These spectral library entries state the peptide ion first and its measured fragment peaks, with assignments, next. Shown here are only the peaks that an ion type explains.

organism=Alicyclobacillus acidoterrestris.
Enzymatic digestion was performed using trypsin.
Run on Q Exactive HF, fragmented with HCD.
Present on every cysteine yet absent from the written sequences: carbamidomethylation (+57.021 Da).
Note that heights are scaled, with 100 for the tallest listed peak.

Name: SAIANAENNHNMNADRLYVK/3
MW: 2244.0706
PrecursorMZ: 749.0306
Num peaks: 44
110.071 8 Imm-H
129.102 8 y_1-H2O
130.086 8 y_1-NH3
131.081 30 a_2
136.075 4 Imm-Y
147.113 14 y_1
157.133 16 int AI-CO
159.076 34 b_2
185.128 10 int AI
186.087 12 int AN
246.180 5 y_2
252.109 4 int NH
257.124 6 int ANA
272.160 41 b_3
299.170 4 int IAN
315.202 4 a_4
343.198 8 b_4
409.243 5 y_3
678.431 17 y_5
680.841 8 y_11(2+)
691.294 6 b_13(2+)
729.353 5 y_12-NH3(2+)
737.861 5 y_12(2+)
786.366 9 y_13-NH3(2+)
794.884 19 y_13(2+)
850.402 8 y_14-H2O(2+)
850.898 10 y_14-NH3(2+)
859.408 30 y_14(2+)
864.494 5 y_7
886.417 10 y_15-NH3(2+)
894.926 38 y_15(2+)
942.941 5 y_16-H2O(2+)
943.436 30 y_16-NH3(2+)
951.948 61 y_16(2+)
978.448 7 y_17-H2O(2+)
978.539 9 y_8
978.954 38 y_17-NH3(2+)
987.464 100 y_17(2+)
1035.493 9 y_18-NH3(2+)
1044.008 14 y_18(2+)
1109.573 13 y_9
1206.591 6 y_10-NH3
1223.618 27 y_10
1360.674 10 y_11
Posterior probability: 0.99

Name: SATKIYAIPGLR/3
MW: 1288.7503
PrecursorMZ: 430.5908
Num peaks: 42
112.087 1 Imm-R-NH3
131.081 6 a_2
136.076 8 Imm-Y
143.118 2 int GL-CO
155.081 6 int PG
158.092 4 y_1-NH3
159.076 4 b_2
171.113 1 int GL
175.119 16 y_1
212.139 2 int TK-H2O
221.642 25 y_4(2+)
230.150 6 int TK
235.108 1 int YA
242.114 1 b_3-H2O
260.124 1 b_3
268.165 4 int IPG
271.176 2 y_2-NH3
277.154 2 int IY
288.203 3 y_2
301.187 1 int ATK
328.198 4 y_3-NH3
345.224 21 y_3
348.192 2 int IYA
370.208 3 b_4-H2O
388.219 2 b_4
424.267 2 y_4-H2O
425.250 15 y_4-NH3
442.277 100 y_4
473.307 1 a_5
476.286 5 int KIYA
483.292 7 b_5-H2O
501.304 6 b_5
555.361 2 y_5
626.397 2 y_6
636.369 1 a_6
646.356 2 b_6-H2O
664.366 5 b_6
707.406 3 a_7
717.392 6 b_7-H2O
735.404 19 b_7
789.462 3 y_7
902.543 3 y_8
Posterior probability: 0.99

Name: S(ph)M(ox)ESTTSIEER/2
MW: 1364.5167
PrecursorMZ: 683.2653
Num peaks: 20
175.119 10 y_1
217.064 16 b_2-H3PO4
304.161 16 y_2
315.041 5 b_2
346.107 25 b_3-H3PO4
433.139 7 b_4-H3PO4
433.204 16 y_3
546.288 11 y_4
590.763 4 y_10-H2O(2+)
633.321 28 y_5
634.274 10 prec-H3PO4(2+)
634.780 11 prec-H3PO4(2+) M+1
716.357 3 y_6-H2O
734.368 35 y_6
817.411 2 y_7-H2O
835.417 48 y_7
904.433 4 y_8-H2O
922.448 100 y_8
1033.481 13 y_9-H2O
1051.491 39 y_9
Posterior probability: 0.99